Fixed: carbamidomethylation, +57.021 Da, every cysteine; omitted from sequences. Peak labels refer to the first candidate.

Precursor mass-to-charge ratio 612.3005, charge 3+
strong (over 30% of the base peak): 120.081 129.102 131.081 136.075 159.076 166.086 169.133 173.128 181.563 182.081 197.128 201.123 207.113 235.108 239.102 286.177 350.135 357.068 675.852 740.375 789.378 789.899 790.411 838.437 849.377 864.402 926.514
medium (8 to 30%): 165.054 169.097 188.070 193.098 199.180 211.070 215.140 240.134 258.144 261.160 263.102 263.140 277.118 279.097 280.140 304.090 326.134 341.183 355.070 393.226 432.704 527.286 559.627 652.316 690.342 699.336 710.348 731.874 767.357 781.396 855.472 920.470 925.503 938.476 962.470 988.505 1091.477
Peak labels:
imm F	120.081
a2	131.081
imm Y	136.075
b2	159.076
y1	182.081
b3-H2O	240.134
b3	258.144
y2-NH3	279.097
y11++	710.348
y13++	789.378
b10	988.505
y8	1091.477
Suggested sequence: SAVSASIKDEKFFENY
Probability: 0.90
Close rivals: none in contention
Mods: none
Molecular formula: C83H123N19O28
Precursor mass error: +0.6 ppm
Matched intensity: 25%
Cleavages seen: 6 of 15
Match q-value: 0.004
From protein: Superkiller complex protein 3 (SKIC3, Q6PGP7)
Protein's organism: Homo sapiens

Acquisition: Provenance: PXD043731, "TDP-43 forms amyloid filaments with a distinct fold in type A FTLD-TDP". The sample derives from Homo sapiens. Protein cleavage by chymotrypsin. Data were collected with HCD fragmentation on Orbitrap Eclipse.